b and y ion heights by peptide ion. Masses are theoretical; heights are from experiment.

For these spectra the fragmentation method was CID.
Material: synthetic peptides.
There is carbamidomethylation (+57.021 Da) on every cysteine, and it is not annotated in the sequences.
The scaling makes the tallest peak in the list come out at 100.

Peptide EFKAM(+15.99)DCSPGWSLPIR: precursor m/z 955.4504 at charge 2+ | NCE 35
385.256 26 y_3+
476.250 7 b_4+
498.340 12 y_4+
541.718 7 b_9++
585.372 33 y_5+
586.798 2 y_10++
623.286 5 b_5+
717.829 2 y_12++
738.313 31 b_6+
763.326 2 b_13++
771.451 10 y_6+
817.395 43 y_14++
828.473 10 y_7+
868.395 5 b_15++
890.929 40 y_15++
898.343 7 b_7+
925.525 86 y_8+
985.375 7 b_8+
1012.557 29 y_9+
1172.588 100 y_10+
1287.615 31 y_11+
1325.529 10 b_11+
1412.561 5 b_12+
1434.650 21 y_12+
1505.688 38 y_13+
1525.645 17 b_13+
1735.782 7 b_15+

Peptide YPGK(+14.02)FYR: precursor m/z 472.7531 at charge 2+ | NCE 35
175.119 3 y_1+
261.123 3 b_2+
314.184 4 y_4++
338.182 2 y_2+
342.695 12 y_5++
391.221 100 y_6++
460.255 2 b_4+
485.251 10 y_3+
607.324 1 b_5+
627.361 7 y_4+
684.383 24 y_5+
770.387 5 b_6+
781.436 5 y_6+

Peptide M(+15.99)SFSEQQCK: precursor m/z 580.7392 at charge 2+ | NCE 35
235.075 34 b_2+
307.143 22 y_2+
382.143 39 b_3+
435.202 17 y_3+
463.705 10 y_7++
469.175 6 b_4+
507.221 2 y_8++
563.261 51 y_4+
598.218 6 b_5+
692.303 28 y_5+
726.276 8 b_6+
779.335 100 y_6+
854.335 12 b_7+
926.404 63 y_7+
1013.436 10 y_8+
1014.366 16 b_8+